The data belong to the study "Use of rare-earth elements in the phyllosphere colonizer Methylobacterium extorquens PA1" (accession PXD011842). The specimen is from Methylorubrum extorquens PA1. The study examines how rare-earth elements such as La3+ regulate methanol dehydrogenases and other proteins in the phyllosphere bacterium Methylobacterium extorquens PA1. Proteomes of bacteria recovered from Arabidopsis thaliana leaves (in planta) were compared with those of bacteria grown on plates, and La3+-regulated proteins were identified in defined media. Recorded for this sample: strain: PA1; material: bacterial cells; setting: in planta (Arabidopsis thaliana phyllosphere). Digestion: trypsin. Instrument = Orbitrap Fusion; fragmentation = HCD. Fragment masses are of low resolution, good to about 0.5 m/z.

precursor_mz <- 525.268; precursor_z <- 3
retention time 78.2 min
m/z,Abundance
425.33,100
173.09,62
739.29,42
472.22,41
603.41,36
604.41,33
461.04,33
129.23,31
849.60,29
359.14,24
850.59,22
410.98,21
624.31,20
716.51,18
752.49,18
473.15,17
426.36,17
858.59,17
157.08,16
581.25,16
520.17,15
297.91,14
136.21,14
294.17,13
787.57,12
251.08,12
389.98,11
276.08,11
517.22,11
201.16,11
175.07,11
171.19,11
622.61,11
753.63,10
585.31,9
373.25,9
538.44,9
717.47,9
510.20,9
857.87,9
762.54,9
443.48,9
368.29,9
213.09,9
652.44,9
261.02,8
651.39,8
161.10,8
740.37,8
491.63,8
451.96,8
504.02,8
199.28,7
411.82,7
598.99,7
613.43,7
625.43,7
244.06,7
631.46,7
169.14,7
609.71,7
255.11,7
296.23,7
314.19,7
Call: STDPDTVAALMLSPR [near certain, 99%]
Intensity explained: 18%
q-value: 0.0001
Order not fixed by the main ion series: S1-A9, L12-P14
Interpreted peaks: a2 at 161.10; b2-H2O at 171.19; y1 at 175.07; y4 at 472.22; y4 13C at 473.15; y5 at 603.41; y6 at 716.51; y6 13C at 717.47; y7 or b8 at 787.57; y8 or b9 at 858.59